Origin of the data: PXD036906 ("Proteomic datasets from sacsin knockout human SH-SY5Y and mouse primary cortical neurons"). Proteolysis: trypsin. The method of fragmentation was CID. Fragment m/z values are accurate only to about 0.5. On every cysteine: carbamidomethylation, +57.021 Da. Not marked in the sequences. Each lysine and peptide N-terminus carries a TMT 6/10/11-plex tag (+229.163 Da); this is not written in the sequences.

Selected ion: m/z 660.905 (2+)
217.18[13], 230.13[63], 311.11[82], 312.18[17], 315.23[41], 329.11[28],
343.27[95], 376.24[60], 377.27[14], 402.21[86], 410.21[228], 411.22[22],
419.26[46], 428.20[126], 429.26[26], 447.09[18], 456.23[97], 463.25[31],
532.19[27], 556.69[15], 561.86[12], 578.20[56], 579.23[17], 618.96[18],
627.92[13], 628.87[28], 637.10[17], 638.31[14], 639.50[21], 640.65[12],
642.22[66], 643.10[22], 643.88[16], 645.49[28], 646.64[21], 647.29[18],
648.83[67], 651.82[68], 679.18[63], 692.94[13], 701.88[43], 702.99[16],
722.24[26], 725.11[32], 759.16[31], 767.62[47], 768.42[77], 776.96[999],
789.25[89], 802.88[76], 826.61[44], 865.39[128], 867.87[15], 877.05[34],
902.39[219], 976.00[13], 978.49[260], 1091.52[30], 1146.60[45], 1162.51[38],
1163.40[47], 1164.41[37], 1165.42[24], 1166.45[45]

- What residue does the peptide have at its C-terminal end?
  The residue is arginine (R).

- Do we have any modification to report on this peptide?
  Nope.

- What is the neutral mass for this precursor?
  1319.795 Da, where the mass equals 2 times (m/z − 1.00728).

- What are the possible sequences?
  ILWFIPFR [secure]

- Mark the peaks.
  315.23: a1, 343.27: b1, 402.21: y3-NH3, 419.26: y3, 428.20: a2, 456.23: b2, 532.19: y4, 642.22: b3, 643.10: b3 isotope, 651.82: prec-H2O^2+, 679.18: y5, 789.25: b4, 865.39: y6, 902.39: b5, 978.49: y7, 1146.60: b7